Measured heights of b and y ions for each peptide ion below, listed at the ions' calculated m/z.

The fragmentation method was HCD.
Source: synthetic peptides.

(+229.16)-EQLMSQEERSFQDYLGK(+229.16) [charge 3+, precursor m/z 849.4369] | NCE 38
• 359.2128	50 "b1"
• 376.2757	73 "y1"
• 433.2972	67 "y2"
• 487.2714	49 "b2"
• 546.3813	32 "y3"
• 600.3555	49 "b3"
• 671.8694	27 "y9++"
• 680.8400	12 "b9++"
• 709.4446	95 "y4"
• 731.3959	40 "b4"
• 736.3907	38 "y10++"
• 800.9120	11 "y11++"
• 818.4280	14 "b5"
• 824.4716	27 "y5"
• 908.4574	21 "y13++"
• 919.4330	100 "b13++"
• 946.4865	13 "b6"
• 952.5301	14 "y6"
• 973.9776	16 "y14++"
• 1030.5197	13 "y15++"
• 1075.5292	20 "b7"
• 1094.5490	26 "y16++"
• 1186.6306	26 "y8"

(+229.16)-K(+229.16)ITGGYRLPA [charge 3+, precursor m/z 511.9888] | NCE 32
• 187.1077	100 "y2"
• 294.2177	47 "b1++"
• 300.1918	9 "y3"
• 350.7597	28 "b2++"
• 401.2836	25 "b3++"
• 429.7943	9 "b4++"
• 456.2929	7 "y4"
• 458.3050	30 "b5++"
• 539.8367	26 "b6++"
• 587.4281	1 "b1"
• 617.8873	7 "b7++"
• 619.3562	1 "y5"
• 676.3777	2 "y6"
• 733.3992	15 "y7"
• 834.4468	16 "y8"
• 947.5309	10 "y9"

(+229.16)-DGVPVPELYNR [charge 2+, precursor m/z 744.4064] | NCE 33
• 175.1190	24 "y1"
• 289.1619	4 "y2"
• 345.1971	31 "b1"
• 396.2060	2 "y6++"
• 402.2186	44 "b2"
• 452.2252	4 "y3"
• 501.2870	100 "b3"
• 565.3093	25 "y4"
• 598.3398	7 "b4"
• 697.4082	37 "b5"
• 791.4046	17 "y6"
• 890.4730	2 "y7"
• 923.5035	10 "b7"
• 987.5258	50 "y8"
• 1036.5876	4 "b8"
• 1086.5942	2 "y9"
• 1143.6157	15 "y10"
• 1199.6510	1 "b9"
• 1313.6938	2 "b10"

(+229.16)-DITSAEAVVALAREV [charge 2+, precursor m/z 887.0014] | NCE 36
• 345.1971	100 "b1"
• 403.2299	6 "y3"
• 458.2812	37 "b2"
• 474.2671	10 "y4"
• 559.3289	27 "b3"
• 587.3511	7 "y5"
• 646.3609	17 "b4"
• 658.3882	12 "y6"
• 717.3980	14 "b5"
• 757.4567	13 "y7"
• 763.9406	16 "b13++"
• 828.4619	14 "b14++"
• 846.4406	31 "b6"
• 856.5251	10 "y8"
• 917.4777	47 "b7"
• 927.5622	28 "y9"
• 1016.5461	27 "b8"
• 1056.6047	11 "y10"
• 1115.6146	15 "b9"
• 1127.6418	13 "y11"
• 1186.6517	10 "b10"
• 1214.6740	15 "y12"
• 1299.7357	3 "b11"
• 1315.7216	24 "y13"
• 1428.8057	20 "y14"

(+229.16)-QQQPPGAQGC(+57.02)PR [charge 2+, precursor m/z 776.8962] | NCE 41
• 175.1190	10 "y1"
• 272.1717	20 "y2"
• 358.2288	100 "b1"
• 432.2024	6 "y3"
• 486.2874	79 "b2"
• 489.2238	9 "y4"
• 614.3459	76 "b3"
• 688.3195	7 "y6"
• 745.3410	13 "y7"
• 842.3937	24 "y8"
• 936.5101	7 "b7"
• 939.4465	79 "y9"
• 1067.5051	9 "y10"
• 1195.5637	7 "y11"

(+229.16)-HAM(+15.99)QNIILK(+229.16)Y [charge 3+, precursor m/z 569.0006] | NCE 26
• 182.0812	2 "y1"
• 293.1544	3 "b3++"
• 326.7152	1 "y3++"
• 357.1837	12 "b4++"
• 367.2291	3 "b1"
• 383.2572	2 "y4++"
• 414.2052	100 "b5++"
• 438.2662	4 "b2"
• 470.7473	99 "b6++"
• 527.2892	10 "b7++"
• 539.3391	40 "y2"
• 583.8313	2 "b8++"
• 585.3016	9 "b3"
• 652.4232	85 "y3"
• 713.3602	5 "b4"
• 765.5072	72 "y4"
• 827.4031	13 "b5"
• 878.5912	10 "y5"
• 940.4872	11 "b6"
• 992.6342	4 "y6"
• 1053.5713	2 "b7"

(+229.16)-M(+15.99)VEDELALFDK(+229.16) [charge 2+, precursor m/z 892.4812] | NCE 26
• 376.2757	100 "y1"
• 377.2056	16 "b1"
• 476.2740	9 "b2"
• 491.3027	17 "y2"
• 605.3166	9 "b3"
• 638.3711	22 "y3"
• 720.3436	25 "b4"
• 751.4551	18 "y4"
• 822.4922	17 "y5"
• 849.3862	11 "b5"
• 935.5764	13 "y6"
• 962.4702	11 "b6"
• 1033.5073	13 "b7"
• 1064.6189	27 "y7"
• 1146.5914	10 "b8"
• 1179.6459	9 "y8"
• 1293.6598	4 "b9"
• 1308.6885	9 "y9"
• 1407.7568	10 "y10"
• 1408.6868	29 "b10"